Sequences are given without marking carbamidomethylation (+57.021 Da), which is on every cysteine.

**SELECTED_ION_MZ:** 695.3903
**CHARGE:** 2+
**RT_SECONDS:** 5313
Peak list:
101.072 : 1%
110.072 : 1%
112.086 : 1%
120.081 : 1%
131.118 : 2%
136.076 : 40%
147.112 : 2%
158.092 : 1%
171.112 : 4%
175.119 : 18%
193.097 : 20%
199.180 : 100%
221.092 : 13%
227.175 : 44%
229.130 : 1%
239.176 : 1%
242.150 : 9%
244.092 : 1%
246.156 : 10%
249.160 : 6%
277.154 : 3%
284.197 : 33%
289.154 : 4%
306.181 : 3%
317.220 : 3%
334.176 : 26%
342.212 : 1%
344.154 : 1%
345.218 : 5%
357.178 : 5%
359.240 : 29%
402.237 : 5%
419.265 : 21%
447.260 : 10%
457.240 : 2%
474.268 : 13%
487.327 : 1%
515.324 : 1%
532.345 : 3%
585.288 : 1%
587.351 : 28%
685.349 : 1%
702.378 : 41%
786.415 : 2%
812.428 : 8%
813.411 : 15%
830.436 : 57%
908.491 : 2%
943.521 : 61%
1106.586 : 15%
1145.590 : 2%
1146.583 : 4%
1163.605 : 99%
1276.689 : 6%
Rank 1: LLGYLQDIDIAR - 99%
Elemental formula: C63H104N16O19
Theoretical neutral mass: 1388.7664 Da
Precursor mass error: -0.2 ppm
Share of listed intensity explained: 95%
Precursor neutral mass: 1388.766 Da
Fragment ions:
- imm(Q), 101.072
- imm(R-NH3), 112.086
- imm(Y), 136.076
- y1-NH3, 158.092
- LG internal, 171.112
- y1, 175.119
- GY-CO internal, 193.097
- a2, 199.180
- GY internal, 221.092
- b2, 227.175
- y2-NH3, 229.130
- LQ internal, 242.150
- QD internal, 244.092
- y2, 246.156
- YL-CO internal, 249.160
- YL internal, 277.154
- b3, 284.197
- LGY internal, 334.176
- y3-NH3, 342.212
- LQD internal, 357.178
- y3, 359.240
- a4, 419.265
- b4, 447.260
- y4-NH3, 457.240
- y4, 474.268
- y5, 587.351
- y6-NH3, 685.349
- y6, 702.378
- y7-H2O, 812.428
- y7-NH3, 813.411
- y7, 830.436
- y8, 943.521
- y9, 1106.586
- y10-H2O, 1145.590
- y10-NH3, 1146.583
- y10, 1163.605
- y11, 1276.689

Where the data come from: The analysed material came from Microbacterium sp. Digestion: trypsin. Spectra were acquired on Q Exactive HF.